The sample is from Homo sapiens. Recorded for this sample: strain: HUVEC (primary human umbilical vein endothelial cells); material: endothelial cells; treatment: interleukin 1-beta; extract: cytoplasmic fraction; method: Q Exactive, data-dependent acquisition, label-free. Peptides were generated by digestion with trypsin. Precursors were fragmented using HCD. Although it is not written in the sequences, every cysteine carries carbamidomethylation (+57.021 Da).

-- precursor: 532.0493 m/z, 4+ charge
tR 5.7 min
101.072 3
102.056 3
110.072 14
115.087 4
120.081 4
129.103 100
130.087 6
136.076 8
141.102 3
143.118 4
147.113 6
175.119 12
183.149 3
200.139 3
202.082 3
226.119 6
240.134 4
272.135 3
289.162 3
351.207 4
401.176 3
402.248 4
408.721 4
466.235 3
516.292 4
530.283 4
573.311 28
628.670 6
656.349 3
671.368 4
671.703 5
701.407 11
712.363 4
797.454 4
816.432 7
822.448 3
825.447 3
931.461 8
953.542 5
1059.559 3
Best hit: IKEDRPITIKDDKGNLNR
Est. probability: 0.99
Molecular formula: C90H157N29O30
Precursor error: +1.4 ppm
Bonds covered: 12 of 17
Protein: Vacuolar protein sorting-associated protein 28 homolog (VPS28, Q9UK41)
Residues: 110-127
Species: Homo sapiens
Precursor neutral mass: 2124.168 Da
Order not shown by the fragments: E3-T8
Peak identities: 573.311 is y5, 175.119 is y1, 701.407 is y6, 931.461 is y8, 816.432 is y7, 628.670 is y16+++, 671.703 is y17+++ iso1, 953.542 is b8, 516.292 is y4, 351.207 is y6++, 408.721 is y7++, 530.283 is y9++, 671.368 is y17+++, 402.248 is y3, 102.056 is Imm-E, 401.176 is internal EDR, 1059.559 is y9, 466.235 is y8++, 272.135 is y2-NH3, 289.162 is y2